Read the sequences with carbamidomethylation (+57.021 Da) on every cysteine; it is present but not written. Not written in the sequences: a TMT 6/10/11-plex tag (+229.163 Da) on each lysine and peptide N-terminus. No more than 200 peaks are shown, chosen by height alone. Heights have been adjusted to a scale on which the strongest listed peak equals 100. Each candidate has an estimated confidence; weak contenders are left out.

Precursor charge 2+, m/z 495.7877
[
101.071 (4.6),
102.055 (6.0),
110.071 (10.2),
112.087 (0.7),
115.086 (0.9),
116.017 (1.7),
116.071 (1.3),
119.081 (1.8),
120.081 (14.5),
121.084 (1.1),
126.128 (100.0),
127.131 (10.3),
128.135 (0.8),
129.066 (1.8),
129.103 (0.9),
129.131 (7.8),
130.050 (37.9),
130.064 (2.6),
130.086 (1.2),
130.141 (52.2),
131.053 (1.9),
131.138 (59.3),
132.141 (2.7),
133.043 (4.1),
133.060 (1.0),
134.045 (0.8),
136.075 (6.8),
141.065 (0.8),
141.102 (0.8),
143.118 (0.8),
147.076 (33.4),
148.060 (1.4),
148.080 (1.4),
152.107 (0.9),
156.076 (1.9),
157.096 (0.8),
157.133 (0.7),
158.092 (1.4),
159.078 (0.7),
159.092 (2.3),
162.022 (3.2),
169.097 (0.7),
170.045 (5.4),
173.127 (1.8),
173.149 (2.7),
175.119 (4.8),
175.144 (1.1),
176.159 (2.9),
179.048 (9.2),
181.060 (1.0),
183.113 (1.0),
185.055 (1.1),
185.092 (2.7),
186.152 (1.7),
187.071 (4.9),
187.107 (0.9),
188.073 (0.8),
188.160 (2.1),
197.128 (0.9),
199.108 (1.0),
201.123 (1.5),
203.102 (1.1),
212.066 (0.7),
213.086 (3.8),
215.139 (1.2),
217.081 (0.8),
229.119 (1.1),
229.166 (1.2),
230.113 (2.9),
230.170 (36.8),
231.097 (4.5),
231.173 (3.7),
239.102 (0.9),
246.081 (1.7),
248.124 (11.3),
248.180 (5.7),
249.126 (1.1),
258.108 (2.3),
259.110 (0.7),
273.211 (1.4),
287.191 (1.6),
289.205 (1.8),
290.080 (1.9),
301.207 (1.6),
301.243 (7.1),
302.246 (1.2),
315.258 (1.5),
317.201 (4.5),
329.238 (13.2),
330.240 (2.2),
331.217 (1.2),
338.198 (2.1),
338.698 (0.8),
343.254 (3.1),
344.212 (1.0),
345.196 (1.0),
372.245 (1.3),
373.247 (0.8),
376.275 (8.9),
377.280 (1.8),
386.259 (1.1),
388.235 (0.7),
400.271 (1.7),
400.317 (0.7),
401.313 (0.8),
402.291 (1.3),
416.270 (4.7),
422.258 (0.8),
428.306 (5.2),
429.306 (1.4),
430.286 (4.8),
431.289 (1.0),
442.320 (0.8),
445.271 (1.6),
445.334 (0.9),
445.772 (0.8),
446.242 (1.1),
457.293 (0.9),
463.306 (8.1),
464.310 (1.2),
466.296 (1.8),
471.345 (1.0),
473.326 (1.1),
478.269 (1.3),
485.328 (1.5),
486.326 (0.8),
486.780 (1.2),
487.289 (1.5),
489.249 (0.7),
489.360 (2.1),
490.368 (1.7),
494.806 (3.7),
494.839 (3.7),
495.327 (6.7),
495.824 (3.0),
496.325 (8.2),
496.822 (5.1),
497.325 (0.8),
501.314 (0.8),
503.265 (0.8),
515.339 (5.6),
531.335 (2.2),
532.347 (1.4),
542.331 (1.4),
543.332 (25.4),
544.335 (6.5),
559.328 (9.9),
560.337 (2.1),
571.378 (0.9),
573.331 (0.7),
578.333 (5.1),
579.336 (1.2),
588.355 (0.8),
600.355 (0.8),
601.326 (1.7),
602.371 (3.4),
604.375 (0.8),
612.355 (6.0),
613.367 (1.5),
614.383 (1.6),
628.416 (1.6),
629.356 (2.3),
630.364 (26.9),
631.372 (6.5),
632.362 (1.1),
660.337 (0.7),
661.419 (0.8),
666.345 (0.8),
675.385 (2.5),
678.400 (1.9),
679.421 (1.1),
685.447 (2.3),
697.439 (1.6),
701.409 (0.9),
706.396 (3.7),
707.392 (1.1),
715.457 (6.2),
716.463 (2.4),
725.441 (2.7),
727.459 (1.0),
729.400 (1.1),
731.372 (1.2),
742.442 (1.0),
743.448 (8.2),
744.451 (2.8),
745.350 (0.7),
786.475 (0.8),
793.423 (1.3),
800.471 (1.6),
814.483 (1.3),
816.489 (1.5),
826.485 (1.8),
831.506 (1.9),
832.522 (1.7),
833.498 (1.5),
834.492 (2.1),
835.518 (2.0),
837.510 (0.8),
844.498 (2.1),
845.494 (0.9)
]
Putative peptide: VVSSIEQ
Confidence: 95%
Mods: only the fixed ones | Elemental formula: C40[13C]4H76N9[15N]O15 | Theoretical neutral mass: 989.5596 Da | Precursor mass error: +1.2 ppm | Backbone bonds with an ion: 6 of 6 | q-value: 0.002 | Source protein: Tyrosine 3-monooxygenase/tryptophan 5-monooxygenase activation protein zeta (YWHAZ, A0A9L0SRR1) | Neutral mass: 989.561 Da | Residues the ladder does not order: none
Peak annotations:
y(1) 147.08
b(1) 329.24
b(2) 428.31
b(3) 515.34
b(4) 602.37
b(5) 715.46
b(6) 844.50
y(1)-H2O 129.07
y(2)-H2O 258.11
b(5)-H2O 697.44
b(6)-H2O 826.49
a(1) 301.24
precursor-H2O(2+) 486.78
imm Q 101.07
imm E 102.06
whole tag 230.17
reporter 126.13
reporter 127.13
reporter 128.14
reporter 129.13
reporter 130.14
reporter 131.14
reporter 13C 132.14
y(1) 13C 148.08
whole tag 13C 231.17
y(2)-H2O 13C 259.11
a(1) 13C 302.25
b(1) 13C 330.24
b(2) 13C 429.31
b(5) 13C 716.46

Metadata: The sample comes from Equus caballus. Conditions of this sample: material: saliva; mixed conditions: acute abdominal disease and healthy horses with pooled internal standard. Protein cleavage by trypsin. Note that the instrument was Q Exactive Plus.